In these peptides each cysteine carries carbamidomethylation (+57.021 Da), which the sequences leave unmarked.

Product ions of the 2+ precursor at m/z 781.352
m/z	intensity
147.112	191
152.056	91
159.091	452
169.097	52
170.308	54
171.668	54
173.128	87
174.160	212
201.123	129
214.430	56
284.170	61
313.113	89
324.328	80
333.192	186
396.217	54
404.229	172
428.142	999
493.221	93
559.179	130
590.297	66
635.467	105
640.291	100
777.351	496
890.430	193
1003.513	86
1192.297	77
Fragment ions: y1 (147.112), W immonium (159.091), b3 (313.113), y2 (333.192), b4 (428.142), y3 (493.221), b5 (559.179), y4 (640.291), y5 (777.351), y6 (890.430), y7 (1003.513)
Suggested sequence: (pyro)-QSNDMLIHFCWK (99%)
Elemental formula: C70H100N18O19S2
Monoisotopic mass: 1560.6854 Da
Bond coverage: 9 of 11
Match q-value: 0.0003
Protein: Proteasomal ubiquitin receptor ADRM1 homolog (rpn-13, Q09289)
Residues: 52-63

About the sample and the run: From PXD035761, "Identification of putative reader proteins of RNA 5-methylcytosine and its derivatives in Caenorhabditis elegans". The sample was prepared from Caenorhabditis elegans. Recorded for this sample: material: whole worm lysate, RNA bait pulldown; time: gravid adult; medium: NGM plates with E. coli HB101. The protease used was trypsin. Acquired on Q Exactive. Note that fragments of known charge are reported as if singly charged.